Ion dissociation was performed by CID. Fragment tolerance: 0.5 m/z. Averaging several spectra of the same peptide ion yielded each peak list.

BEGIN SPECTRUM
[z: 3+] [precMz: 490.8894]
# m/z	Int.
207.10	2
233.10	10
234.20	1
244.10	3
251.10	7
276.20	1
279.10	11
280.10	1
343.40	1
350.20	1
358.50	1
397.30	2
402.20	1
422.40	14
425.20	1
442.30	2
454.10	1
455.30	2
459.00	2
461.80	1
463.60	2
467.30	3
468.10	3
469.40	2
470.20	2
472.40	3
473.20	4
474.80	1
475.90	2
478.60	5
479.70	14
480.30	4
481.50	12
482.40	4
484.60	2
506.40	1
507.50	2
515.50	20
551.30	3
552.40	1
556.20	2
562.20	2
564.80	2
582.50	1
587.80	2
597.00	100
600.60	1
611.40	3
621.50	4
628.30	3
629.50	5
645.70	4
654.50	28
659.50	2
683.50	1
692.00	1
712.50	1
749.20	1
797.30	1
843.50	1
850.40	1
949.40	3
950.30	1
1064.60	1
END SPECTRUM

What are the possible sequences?
YDYADYEAHVPK
Confidence in the match: secure

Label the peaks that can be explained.
y2 (244.10), a2 (251.10), b2 (279.10), y7 2+ (422.40), b3 (442.30), y8 2+ (479.70), y4 (480.30), y9 2+ (515.50), y5 (551.30), y5 M+1 (552.40), b9 2+ (564.80), y10 2+ (597.00), b5 (628.30), y11 2+ (654.50)

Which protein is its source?
Myosin-52 (myo52, O94477), residues 1407 to 1418.

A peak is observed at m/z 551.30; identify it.
It is y5 at m/z 551.30: the last 5 residues (AHVPK), charge 1+.

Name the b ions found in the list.
b2, b3, b5 and b9.